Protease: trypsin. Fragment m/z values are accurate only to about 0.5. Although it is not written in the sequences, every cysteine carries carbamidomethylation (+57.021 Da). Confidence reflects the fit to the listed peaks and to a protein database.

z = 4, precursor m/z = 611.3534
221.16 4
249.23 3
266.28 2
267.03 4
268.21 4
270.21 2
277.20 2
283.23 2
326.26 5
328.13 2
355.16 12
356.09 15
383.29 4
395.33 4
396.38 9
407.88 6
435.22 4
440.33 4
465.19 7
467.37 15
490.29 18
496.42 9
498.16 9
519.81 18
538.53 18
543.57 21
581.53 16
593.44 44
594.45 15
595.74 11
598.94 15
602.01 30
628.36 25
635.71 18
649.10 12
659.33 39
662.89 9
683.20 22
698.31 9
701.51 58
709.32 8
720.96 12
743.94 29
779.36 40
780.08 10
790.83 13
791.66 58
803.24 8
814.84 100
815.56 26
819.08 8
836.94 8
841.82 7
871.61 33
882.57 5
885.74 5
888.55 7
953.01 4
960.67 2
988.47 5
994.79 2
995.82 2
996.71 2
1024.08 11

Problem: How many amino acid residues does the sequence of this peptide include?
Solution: Peptide length = 24 residues.

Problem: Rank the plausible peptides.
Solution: R(+10)VAK(+8)EEGILAGISSGAAIYAAIQK(+8)
Match confidence: 99%
Also possible: n/a

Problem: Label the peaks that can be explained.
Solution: 814.84 = b(17)^2+ or y(7), 701.51 = y(6), 779.36 = b(16)^2+, 871.61 = b(18)^2+, 743.94 = b(15)^2+, 628.36 = b(12)^2+, 543.57 = b(10)^2+, 538.53 = y(5), 581.53 = b(18)^3+, 467.37 = y(4), 1024.08 = b(21)^2+, 496.42 = b(15)^3+, 396.38 = y(3), 819.08 = y(17)-H2O^2+, 407.88 = y(7)^2+, 885.74 = y(8), 953.01 = b(19)^2+, 249.23 = b(2)-NH3, 283.23 = y(2)

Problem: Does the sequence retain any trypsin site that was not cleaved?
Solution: No missed sites.

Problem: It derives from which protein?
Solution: Cysteine synthase (cysK, P63870), residues 256 to 279.

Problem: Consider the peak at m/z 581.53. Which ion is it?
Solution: You are looking at b(18)^3+ at m/z 581.53, which corresponds to the first 18 residues (RVAKEEGILAGISSGAAI), charge 3+.

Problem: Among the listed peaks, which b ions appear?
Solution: b10, b12, b15, b16, b18, b19 and b21.